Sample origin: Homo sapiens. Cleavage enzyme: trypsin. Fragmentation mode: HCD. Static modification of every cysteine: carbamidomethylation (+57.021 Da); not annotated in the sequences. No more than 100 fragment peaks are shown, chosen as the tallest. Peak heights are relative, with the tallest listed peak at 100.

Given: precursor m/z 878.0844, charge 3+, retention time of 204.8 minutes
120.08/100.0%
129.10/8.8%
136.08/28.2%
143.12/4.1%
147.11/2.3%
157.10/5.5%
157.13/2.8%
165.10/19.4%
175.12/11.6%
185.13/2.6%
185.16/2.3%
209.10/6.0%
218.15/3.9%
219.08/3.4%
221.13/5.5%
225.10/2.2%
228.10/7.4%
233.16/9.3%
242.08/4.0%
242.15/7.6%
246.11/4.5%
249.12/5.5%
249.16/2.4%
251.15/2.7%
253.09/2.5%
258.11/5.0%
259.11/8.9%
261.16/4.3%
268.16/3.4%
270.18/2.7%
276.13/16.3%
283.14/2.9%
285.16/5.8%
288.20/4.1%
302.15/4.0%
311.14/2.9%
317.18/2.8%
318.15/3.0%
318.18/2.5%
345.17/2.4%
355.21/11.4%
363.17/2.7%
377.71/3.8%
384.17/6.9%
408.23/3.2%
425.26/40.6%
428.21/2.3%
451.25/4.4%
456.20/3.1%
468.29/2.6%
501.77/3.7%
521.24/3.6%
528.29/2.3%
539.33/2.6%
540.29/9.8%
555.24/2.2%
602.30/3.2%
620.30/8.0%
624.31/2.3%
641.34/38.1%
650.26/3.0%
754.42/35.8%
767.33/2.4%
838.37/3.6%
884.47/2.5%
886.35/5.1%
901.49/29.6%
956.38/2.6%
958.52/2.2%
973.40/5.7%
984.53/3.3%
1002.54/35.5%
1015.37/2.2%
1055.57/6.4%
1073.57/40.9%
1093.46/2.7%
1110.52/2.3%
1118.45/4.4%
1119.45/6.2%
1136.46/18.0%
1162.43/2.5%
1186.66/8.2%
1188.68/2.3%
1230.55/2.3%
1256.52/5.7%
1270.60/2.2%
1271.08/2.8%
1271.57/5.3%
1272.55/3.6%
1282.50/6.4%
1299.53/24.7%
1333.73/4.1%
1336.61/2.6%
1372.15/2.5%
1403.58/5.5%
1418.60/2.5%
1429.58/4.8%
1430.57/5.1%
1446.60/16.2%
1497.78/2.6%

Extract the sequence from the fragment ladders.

The neutral mass of the precursor (m/z 878.0844, 3+) is 2631.231 Da.

y series from the C-terminal end, starting value H2O + H+ (19.018):
y1 175.12: +156.10 = R
y2 288.20: +113.08 = L/I
y3 425.26: +137.06 = H
y4 540.29: +115.03 = D
y5 641.34: +101.05 = T
y6 754.42: +113.08 = L/I
y7 901.49: +147.07 = F
y8 1002.54: +101.05 = T
y9 1073.57: +71.03 = A
y10 1186.66: +113.09 = L/I
y11 1333.73: +147.07 = F
Remainder from the last y ion to MH+: 1298.51 = an open gap

Start at 1.007 (a proton) and follow the b series from the N-terminus:
b(n) 157.10: +156.09 = maybe R, or G + V; order not shown
b(n) 285.16: +128.06 = Q
b(n) 973.40: +688.24 = an open gap
b(n) 1136.46: +163.06 = Y
b(n) 1299.53: +163.07 = Y
b(n) 1446.60: +147.07 = F

From these steps alone: <156.09>Q<688.24>YYFLATFLTDHLR. Leu and Ile weigh the same, so both are written L.

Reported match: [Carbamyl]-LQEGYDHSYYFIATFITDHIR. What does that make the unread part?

[Carbamyl]-L accounts for the 156.09 gap (calc. 156.090).
EGYDHS accounts for the 688.24 gap (calc. 688.245).
Its calculated mass is 2631.239 Da, and the precursor gives 2631.231.

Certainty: 99%
Peak identities:
F immonium 120.08
a1+ 129.10
Y immonium 136.08
b1+ 157.10
internal-IA-CO 157.13
y1+ 175.12
internal-IA 185.13
internal-TF-CO 221.13
internal-HS 225.10
internal-FI-CO 233.16
internal-TF 249.12
internal-HI 251.15
internal-DH 253.09
internal-QE 258.11
internal-FI 261.16
internal-YF-CO 283.14
b2+ 285.16
y2+ 288.20
internal-YF 311.14
y6++ 377.71
y3-NH3+ 408.23
y3+ 425.26
y7++ 451.25
y8++ 501.77
y9-H2O++ 528.29
y4+ 540.29
y5-NH3+ 624.31
y5+ 641.34
y6+ 754.42
y7+ 901.49
b8-NH3+ 956.38
b8+ 973.40
y8-H2O+ 984.53
y8+ 1002.54
y9-H2O+ 1055.57
y9+ 1073.57
b9-H2O+ 1118.45
b9+ 1136.46
y10+ 1186.66
b10-NH3+ 1282.50
b10+ 1299.53
y11+ 1333.73
a11+ 1418.60
b11-NH3+ 1429.58
b11+ 1446.60